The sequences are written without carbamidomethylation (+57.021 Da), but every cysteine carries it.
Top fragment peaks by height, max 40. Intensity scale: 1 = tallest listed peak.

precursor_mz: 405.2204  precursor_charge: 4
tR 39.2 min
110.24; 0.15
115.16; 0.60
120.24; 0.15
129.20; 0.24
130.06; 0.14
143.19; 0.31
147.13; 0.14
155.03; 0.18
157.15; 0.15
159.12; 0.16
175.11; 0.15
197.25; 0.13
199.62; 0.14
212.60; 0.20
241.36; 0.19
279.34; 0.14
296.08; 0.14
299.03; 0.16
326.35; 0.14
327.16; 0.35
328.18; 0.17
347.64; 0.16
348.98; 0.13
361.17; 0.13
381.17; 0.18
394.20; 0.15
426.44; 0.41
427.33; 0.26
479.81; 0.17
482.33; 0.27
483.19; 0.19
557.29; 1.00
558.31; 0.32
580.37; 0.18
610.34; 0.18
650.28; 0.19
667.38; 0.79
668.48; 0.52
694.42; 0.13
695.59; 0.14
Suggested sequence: GLRVPGDAASHPVWR (very strong)
Modifications: none
Chemical formula: C72H112N24O19
Error: -0.7 ppm
Backbone bonds with an ion: 6 of 14
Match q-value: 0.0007
Neutral mass: 1616.852 Da
Order not shown by the fragments: G1-R3, V4-G6, D7-S10, P12-V13
Ions assigned: 110.24 (imm. H), 143.19 (a2), 157.15 (y1-H2O), 159.12 (imm. W), 175.11 (y1), 327.16 (b3), 361.17 (y2), 426.44 (b4 or y7 2+), 557.29 (y4), 558.31 (y4 13C), 580.37 (b6), 694.42 (y5)

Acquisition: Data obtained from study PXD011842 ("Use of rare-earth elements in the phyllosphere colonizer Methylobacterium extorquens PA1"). The specimen is from Methylorubrum extorquens PA1. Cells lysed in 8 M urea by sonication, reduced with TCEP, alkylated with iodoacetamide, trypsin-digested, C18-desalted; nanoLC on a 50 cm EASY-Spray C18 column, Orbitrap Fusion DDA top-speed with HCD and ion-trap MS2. Conditions of this sample: strain: PA1; material: bacterial cells. Protease used: trypsin. MS/MS on Orbitrap Fusion, fragmentation by HCD. Low-resolution MS/MS; allow 0.5 m/z on fragment masses.